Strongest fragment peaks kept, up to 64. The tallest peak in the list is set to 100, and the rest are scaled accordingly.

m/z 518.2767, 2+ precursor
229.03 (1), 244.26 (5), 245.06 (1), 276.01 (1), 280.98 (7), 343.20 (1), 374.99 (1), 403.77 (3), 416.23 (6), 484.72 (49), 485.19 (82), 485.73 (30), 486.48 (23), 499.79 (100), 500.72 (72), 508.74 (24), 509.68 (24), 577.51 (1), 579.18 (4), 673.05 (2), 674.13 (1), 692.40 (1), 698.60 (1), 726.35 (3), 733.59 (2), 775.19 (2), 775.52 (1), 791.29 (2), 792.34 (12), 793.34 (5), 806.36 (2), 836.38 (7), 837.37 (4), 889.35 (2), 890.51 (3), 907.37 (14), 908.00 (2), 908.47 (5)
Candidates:
1) KAYTDNVPK - very likely, 90%
Formula: C46H74N12O15; Calculated monoisotopic mass: 1034.5397 Da; Share of listed intensity explained: 12%; Bonds covered: 5 of 8; Source protein: General transcription and DNA repair factor IIH subunit TFB1 (TFB1, P32776); Neutral mass: 1034.539 Da; Residues the ladder does not order: Y3-D5, P8-K9
Peaks accounted for: 907.37 is y(8), 792.34 is b(7), 836.38 is y(7), 244.26 is y(2), 793.34 is b(7) M+1, 579.18 is b(5), 837.37 is y(7) M+1, 890.51 is y(8)-17, 775.19 is b(7)-17, 343.20 is y(3)

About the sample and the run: The specimen is from Saccharomyces cerevisiae. For digestion, trypsin was used. Spectra were acquired on Orbitrap Eclipse. Expect fragment mass errors of up to 0.5 m/z.